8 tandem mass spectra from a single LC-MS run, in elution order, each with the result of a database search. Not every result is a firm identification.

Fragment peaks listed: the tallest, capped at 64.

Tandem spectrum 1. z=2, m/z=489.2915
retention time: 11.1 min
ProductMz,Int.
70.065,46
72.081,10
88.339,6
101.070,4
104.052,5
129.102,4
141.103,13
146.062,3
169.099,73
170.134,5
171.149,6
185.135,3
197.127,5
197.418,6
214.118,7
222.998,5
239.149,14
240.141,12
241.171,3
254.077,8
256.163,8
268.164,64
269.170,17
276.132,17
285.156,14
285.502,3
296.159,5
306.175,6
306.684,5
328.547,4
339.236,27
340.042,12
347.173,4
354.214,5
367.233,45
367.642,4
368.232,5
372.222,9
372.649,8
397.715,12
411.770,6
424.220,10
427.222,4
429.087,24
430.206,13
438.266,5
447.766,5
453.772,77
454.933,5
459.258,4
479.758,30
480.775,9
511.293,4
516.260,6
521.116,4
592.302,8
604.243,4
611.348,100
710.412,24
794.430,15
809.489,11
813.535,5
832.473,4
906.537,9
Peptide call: APVVPAAPQK, probability 98%
Matched intensity: 60%; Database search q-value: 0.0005; Observed mass: 976.568 Da; Residues the ladder does not order: P5-A7, P8-K10
Ions assigned: y3 (372.222), y6 (611.348), y6 2+ (306.175), y7 (710.412), y8 (809.489), y9 (906.537), y9 2+ (453.772), b2 (169.099), b3 (268.164), b4 (367.233), y1-H2O (129.102), y3-H2O (354.214), a2 (141.103), a4 (339.236), precursor-NH3 2+ (480.775), int(PV) (197.127), imm(P) (70.065), imm(V) (72.081), imm(Q) (101.070)

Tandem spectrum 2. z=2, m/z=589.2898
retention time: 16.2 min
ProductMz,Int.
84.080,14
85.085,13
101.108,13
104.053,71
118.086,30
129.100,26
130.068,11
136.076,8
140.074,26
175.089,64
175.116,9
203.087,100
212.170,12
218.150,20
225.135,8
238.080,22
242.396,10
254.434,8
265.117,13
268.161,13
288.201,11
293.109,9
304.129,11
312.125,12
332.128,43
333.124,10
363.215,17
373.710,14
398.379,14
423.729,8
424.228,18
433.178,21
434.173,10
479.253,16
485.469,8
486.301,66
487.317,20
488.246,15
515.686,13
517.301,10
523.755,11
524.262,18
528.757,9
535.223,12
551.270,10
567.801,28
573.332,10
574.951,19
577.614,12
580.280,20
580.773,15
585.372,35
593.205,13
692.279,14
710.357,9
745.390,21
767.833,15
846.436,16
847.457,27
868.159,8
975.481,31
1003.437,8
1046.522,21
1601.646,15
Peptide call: MAETC(cam)VPTLR, probability 99%
Matched intensity: 52%; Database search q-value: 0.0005; Observed mass: 1176.565 Da; Residues the ladder does not order: P7-T8
Ions assigned: y1 (175.116), y2 (288.201), y4 (486.301), y5 (585.372), y6 (745.390), y7 (846.436), y7 2+ (423.729), y8 (975.481), y8 2+ (488.246), y9 (1046.522), y9 2+ (523.755), b2 (203.087), b3 (332.128), b4 (433.178), b5 (593.205), b6 (692.279), b9 (1003.437), y8-H2O 2+ (479.253), a2 (175.089), a3 (304.129), precursor-H2O 2+ (580.280), precursor-NH3 2+ (580.773), imm(M) (104.053)

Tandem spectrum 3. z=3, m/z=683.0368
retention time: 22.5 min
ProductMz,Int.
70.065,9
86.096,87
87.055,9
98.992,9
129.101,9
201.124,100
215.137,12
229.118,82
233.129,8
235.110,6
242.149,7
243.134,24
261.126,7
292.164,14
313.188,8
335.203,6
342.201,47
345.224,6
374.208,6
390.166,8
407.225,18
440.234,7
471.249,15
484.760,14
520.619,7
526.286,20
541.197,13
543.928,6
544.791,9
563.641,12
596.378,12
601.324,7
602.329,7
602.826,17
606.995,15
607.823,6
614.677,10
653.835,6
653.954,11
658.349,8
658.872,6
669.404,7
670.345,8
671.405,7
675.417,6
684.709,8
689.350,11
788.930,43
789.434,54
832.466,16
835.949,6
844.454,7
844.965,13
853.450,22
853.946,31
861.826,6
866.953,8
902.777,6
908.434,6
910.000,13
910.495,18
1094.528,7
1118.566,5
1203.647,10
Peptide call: DLIEPYIPHYTGLKPYK, probability 90%
Matched intensity: 68%; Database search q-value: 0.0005; Observed mass: 2046.089 Da; Residues the ladder does not order: D1-L2, P5-Y6, P8-K14, P15-K17
Ions assigned: y3 (407.225), y10 (1203.647), y10 2+ (602.329), y11 2+ (658.872), y13 2+ (788.930), y14 2+ (853.450), y15 2+ (910.000), y15 3+ (606.995), b2 (229.118), b3 (342.201), b4 (471.249), b7 (844.454), y1-H2O (129.101), y2-H2O (292.164), y9-H2O 2+ (544.791), a2 (201.124), int(IE-CO) (215.137), int(PY-CO) (233.129), int(IE) (243.134), int(PY) (261.126), int(PYI) (374.208), int(EPY) (390.166), imm(P) (70.065), imm(L/I) (86.096), y13 2+ iso1 (789.434), y14 2+ iso1 (853.946), y15 2+ iso1 (910.495)

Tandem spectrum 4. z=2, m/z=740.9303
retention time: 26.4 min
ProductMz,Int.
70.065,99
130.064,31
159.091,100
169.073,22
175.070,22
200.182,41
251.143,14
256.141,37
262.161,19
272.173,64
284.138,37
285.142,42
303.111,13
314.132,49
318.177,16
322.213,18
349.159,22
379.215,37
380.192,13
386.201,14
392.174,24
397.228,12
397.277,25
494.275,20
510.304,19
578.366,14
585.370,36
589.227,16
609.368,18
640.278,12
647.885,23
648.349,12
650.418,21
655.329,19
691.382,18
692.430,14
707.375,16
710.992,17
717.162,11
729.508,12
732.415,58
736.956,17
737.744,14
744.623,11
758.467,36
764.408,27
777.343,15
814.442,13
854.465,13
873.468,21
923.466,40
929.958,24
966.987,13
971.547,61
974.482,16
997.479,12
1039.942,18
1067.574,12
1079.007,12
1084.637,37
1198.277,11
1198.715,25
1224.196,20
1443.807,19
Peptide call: WPLIVDAQLQGIK, probability 90%
Matched intensity: 34%; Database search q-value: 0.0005; Observed mass: 1479.846 Da; Residues the ladder does not order: D6-K13
Ions assigned: y9 (971.547), y10 (1084.637), y12 2+ (647.885), b2 (284.138), b3 (397.228), b4 (510.304), b5 (609.368), y8-H2O (854.465), b3-H2O (379.215), a2 (256.141), precursor-NH3 2+ (732.415), imm(P) (70.065), imm(W) (159.091)

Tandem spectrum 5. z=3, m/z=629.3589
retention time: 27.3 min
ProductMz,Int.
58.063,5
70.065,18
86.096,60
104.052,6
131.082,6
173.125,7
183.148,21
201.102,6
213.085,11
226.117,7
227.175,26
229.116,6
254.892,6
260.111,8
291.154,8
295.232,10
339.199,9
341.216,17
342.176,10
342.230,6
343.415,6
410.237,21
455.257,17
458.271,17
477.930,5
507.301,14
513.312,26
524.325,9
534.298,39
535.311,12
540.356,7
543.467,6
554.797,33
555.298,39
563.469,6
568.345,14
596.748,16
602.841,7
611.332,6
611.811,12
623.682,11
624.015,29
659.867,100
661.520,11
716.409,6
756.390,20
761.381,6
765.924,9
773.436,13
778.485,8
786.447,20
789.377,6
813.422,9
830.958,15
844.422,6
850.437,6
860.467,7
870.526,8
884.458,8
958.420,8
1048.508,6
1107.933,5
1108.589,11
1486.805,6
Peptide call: LLNNLPLPDFVHPQLR, probability 90%
Matched intensity: 48%; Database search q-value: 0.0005; Observed mass: 1885.055 Da; Residues the ladder does not order: P8-H12, P13-R16
Ions assigned: y4 (513.312), y9 (1108.589), y9 2+ (554.797), y10 2+ (611.332), y11 2+ (659.867), y12 2+ (716.409), y13 2+ (773.436), b2 (227.175), b3 (341.216), b4 (455.257), b5 (568.345), b7 (778.485), precursor-NH3 3+ (623.682), int(PD) (213.085), int(PQ) (226.117), int(LNN) (342.176), imm(P) (70.065), imm(L/I) (86.096), y9 2+ iso1 (555.298)

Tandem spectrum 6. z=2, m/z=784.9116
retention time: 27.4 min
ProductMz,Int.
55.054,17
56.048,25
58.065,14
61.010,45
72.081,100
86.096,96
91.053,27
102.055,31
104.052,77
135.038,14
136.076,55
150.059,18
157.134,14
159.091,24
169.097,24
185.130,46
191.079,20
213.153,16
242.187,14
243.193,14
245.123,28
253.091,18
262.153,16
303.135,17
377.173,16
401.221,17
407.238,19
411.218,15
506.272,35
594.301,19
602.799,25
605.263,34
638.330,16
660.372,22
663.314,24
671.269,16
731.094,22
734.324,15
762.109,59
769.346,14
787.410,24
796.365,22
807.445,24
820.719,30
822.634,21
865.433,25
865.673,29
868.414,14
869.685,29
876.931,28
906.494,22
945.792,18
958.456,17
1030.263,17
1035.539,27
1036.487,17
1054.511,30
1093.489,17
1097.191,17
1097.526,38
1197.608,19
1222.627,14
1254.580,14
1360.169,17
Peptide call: IAYWEVFDGTVIR, probability 90%
Matched intensity: 31%; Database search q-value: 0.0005; Observed mass: 1567.809 Da; Residues the ladder does not order: I1-A2, Y3-W4, D8-R13
Ions assigned: y6 (660.372), y7 (807.445), y8 (906.494), y9 (1035.539), b2 (185.130), b5 (663.314), y10-NH3 2+ (602.799), a2 (157.134), imm(V) (72.081), imm(L/I) (86.096), imm(E) (102.055), imm(Y) (136.076), imm(W) (159.091)

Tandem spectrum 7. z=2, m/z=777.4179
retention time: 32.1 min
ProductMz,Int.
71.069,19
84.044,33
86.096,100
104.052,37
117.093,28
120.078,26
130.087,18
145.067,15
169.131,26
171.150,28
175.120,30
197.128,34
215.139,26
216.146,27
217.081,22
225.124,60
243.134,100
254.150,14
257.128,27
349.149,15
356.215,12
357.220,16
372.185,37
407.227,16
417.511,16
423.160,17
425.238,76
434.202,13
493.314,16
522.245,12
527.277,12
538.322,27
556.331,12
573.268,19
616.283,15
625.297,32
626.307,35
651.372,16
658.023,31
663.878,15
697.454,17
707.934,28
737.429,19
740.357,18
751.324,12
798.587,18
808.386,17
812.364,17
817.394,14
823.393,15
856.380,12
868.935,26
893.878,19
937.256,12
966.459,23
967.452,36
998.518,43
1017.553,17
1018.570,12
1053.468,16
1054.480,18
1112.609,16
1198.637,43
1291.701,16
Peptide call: ELISIFEAIYEVK, probability 90%
Matched intensity: 37%; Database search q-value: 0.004; Observed mass: 1552.821 Da; Residues the ladder does not order: E1-L2, S4-I5, F6-A8, I9-K13
Ions assigned: y5 (651.372), y8 (998.518), y10 (1198.637), b2 (243.134), b3 (356.215), b5 (556.331), y1-NH3 (130.087), b2-H2O (225.124), b4-H2O (425.238), b5-H2O (538.322), a2 (215.139), imm(E-H2O) (84.044), imm(L/I) (86.096), imm(F) (120.078)

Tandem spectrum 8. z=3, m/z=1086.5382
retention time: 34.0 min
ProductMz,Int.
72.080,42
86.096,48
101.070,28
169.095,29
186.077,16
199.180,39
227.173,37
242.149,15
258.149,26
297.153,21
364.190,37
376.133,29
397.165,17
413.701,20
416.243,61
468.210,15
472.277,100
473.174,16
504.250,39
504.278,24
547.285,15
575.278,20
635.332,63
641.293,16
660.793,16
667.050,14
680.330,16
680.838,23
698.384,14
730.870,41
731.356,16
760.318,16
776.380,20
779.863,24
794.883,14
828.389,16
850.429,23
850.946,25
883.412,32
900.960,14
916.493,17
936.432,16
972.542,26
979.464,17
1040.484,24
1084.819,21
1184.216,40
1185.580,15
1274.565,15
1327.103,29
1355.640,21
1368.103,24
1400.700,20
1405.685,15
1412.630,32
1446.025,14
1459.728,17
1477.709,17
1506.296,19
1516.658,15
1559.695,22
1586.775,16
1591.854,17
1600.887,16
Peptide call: AFAGDIANQLATDAVQIFGGNGFNTEYPVEK, probability 60%; else none of these, probability 40%
Observed mass: 3256.593 Da
Ions assigned: y4 (472.277), y5 (635.332), y8 (979.464), y14 2+ (779.863), y22 2+ (1185.580), b6 (575.278), b16 (1586.775), y2-H2O (258.149), a6 (547.285), imm(V) (72.080), imm(L/I) (86.096), imm(Q) (101.070)

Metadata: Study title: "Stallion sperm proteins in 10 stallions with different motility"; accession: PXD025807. Source species: Equus caballus. The sample: material: spermatozoa; method: reversed-phase UHPLC, positive ESI, Q-TOF, auto MS/MS, label-free. enzyme=trypsin. Frag. method: CID.